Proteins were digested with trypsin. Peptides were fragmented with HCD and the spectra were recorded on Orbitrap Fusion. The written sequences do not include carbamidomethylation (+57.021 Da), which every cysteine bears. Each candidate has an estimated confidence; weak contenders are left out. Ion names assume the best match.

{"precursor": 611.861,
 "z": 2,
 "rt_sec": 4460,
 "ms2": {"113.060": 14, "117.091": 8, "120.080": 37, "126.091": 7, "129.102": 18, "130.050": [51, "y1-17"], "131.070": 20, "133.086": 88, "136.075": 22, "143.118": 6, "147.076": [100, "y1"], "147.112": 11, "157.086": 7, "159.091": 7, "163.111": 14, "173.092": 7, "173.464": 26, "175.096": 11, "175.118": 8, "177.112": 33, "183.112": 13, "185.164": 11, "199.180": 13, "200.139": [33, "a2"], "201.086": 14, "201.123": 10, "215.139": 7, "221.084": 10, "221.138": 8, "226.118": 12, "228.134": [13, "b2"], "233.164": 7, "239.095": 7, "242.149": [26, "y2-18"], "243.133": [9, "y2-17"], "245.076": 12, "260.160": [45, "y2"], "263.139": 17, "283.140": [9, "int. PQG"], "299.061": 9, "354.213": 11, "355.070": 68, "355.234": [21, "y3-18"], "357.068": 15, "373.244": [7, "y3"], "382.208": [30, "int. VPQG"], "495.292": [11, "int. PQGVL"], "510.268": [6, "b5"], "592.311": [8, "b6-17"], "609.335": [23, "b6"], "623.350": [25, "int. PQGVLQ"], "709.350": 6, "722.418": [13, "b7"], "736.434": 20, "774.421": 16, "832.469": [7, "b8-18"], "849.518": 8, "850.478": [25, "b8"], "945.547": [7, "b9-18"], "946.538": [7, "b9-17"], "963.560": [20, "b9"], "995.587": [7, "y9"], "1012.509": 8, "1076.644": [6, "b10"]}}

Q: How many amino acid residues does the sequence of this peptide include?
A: A total of 11 residues.

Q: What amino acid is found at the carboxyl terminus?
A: Glutamine (Q)

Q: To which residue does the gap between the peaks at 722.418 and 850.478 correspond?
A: Observed 128.060, residue mass 128.059, matched to glutamine (Q).

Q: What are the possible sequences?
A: QVPQGVLQLLQ, 99%

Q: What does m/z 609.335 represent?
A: The ion b6 accounts for m/z 609.335: the first 6 residues (QVPQGV), charge 1+.

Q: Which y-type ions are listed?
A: y1, y2, y3 and y9.

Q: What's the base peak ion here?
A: m/z 147.076 is identified as y1, representing the last residue (Q), charge 1+.